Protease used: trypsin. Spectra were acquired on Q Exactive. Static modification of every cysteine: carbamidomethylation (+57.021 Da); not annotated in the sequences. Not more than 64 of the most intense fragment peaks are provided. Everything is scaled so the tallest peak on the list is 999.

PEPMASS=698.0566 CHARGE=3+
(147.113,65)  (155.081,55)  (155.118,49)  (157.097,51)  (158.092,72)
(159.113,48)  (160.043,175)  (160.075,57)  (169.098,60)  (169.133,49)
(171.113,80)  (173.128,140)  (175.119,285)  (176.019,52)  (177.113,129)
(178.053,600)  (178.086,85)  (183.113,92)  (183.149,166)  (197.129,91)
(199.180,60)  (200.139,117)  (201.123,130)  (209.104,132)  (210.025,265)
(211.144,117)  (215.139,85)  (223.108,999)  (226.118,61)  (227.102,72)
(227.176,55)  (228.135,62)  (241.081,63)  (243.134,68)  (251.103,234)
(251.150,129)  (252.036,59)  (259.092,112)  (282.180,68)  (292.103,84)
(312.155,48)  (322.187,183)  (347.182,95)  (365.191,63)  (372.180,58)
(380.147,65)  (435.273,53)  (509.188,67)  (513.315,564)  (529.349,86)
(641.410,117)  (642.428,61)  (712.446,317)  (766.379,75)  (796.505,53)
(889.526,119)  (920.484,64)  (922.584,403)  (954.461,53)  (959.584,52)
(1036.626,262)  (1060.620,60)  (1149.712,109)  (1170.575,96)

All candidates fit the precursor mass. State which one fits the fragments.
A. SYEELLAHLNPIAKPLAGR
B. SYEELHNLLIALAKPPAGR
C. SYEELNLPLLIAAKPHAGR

Best fit: A
Matched b and y ions by option: 11 for A, 4 for B and 4 for C.

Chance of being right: 99%
Peak annotations:
ion	m/z
y1-NH3	158.092
y1	175.119
int. PI-CO	183.149
int. LL-CO	199.180
int. AK	200.139
int. AH	209.104
int. PI	211.144
int. EL-CO	215.139
a2	223.108
int. LL	227.176
int. LN	228.135
int. EE-H2O	241.081
int. EL	243.134
b2	251.103
int. HL	251.150
int. EE	259.092
int. PIA	282.180
int. LAH	322.187
int. HLN	365.191
int. EEL	372.180
b3	380.147
int. LLAH	435.273
b4	509.188
y5	513.315
y6	641.410
y7	712.446
y9	922.584
y10	1036.626
y11	1149.712
b10	1170.575